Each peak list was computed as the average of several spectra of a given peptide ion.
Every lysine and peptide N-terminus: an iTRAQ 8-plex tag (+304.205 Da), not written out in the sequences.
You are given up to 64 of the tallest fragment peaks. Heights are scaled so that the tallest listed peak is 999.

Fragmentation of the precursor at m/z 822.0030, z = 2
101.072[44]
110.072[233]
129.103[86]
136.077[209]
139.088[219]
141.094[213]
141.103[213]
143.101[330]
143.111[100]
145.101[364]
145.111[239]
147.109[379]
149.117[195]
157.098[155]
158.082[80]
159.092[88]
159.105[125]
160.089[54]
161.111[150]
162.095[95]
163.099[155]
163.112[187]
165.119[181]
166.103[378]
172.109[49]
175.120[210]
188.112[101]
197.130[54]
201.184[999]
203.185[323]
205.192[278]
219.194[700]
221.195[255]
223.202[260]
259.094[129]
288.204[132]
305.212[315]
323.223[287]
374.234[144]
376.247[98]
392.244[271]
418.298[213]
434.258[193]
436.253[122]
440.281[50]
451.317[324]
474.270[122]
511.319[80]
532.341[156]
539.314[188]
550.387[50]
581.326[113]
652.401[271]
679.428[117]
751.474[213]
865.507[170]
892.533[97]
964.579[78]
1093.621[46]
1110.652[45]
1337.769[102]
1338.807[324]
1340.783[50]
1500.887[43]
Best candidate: SFLVNVEKV
Confidence: 0.90
Mods: only the fixed ones
Calculated monoisotopic mass: 1641.9915 Da
Source protein: Formate dehydrogenase-O major subunit (fdoG, P32176)
Protein's organism: Escherichia coli
Order not fixed by the main ion series: K8-V9
Explained peaks: whole tag = 305.21, b1 = 392.24, a2 = 511.32, b2 = 539.31, y2 = 550.39, b3 = 652.40, y3 = 679.43, b4 = 751.47, b5 = 865.51, y5 = 892.53, b6 = 964.58, b7 = 1093.62

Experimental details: Sample origin: Escherichia coli. The data were collected using HCD fragmentation.